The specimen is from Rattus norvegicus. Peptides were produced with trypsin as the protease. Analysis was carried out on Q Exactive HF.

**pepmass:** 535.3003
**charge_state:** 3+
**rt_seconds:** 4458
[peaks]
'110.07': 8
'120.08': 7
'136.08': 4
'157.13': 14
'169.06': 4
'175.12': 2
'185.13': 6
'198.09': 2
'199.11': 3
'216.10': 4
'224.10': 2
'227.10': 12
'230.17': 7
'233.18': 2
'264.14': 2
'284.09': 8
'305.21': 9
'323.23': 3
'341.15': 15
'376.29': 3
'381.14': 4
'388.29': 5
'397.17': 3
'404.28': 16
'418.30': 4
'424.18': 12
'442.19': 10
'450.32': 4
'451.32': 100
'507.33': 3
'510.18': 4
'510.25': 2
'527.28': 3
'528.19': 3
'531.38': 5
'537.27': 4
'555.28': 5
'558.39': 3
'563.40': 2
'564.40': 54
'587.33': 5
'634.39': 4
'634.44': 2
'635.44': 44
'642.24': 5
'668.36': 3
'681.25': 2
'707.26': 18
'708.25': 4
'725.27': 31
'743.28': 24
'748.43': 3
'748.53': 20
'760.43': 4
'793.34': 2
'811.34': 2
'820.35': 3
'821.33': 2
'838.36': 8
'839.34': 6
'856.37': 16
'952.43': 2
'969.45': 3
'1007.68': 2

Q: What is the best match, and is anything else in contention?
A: EGDPENTLLALK(tmtpro) (confident)

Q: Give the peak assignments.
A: y1+ 451.32; y2+ 564.40; y3+ 635.44; b7-H2O+ 725.27; b7+ 743.28; y4+ 748.53; b8+ 856.37; internal PEN 341.15; internal LA-CO 157.13; internal PE 227.10; internal PENT 442.19; whole tag 305.21; b8-H2O+ 838.36; b3-H2O+ 284.09; b8-NH3+ 839.34; internal LA 185.13; b6+ 642.24; internal PENTL 555.28; internal NT 216.10; b5-H2O+ 510.18; b4-H2O+ 381.14; b2-H2O+ 169.06; b5+ 528.19; internal PE-CO 199.11; b9+ 969.45; internal PENTLL 668.36; internal NT-H2O 198.09; b9-NH3+ 952.43

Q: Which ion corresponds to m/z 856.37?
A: m/z 856.37 is identified as b8+, representing the first 8 residues (EGDPENTL), charge 1+.

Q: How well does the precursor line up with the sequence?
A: Calculation gives m/z 535.3003, hence an error of +0.1 ppm.

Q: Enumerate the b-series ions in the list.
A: b5, b6, b7, b8 and b9.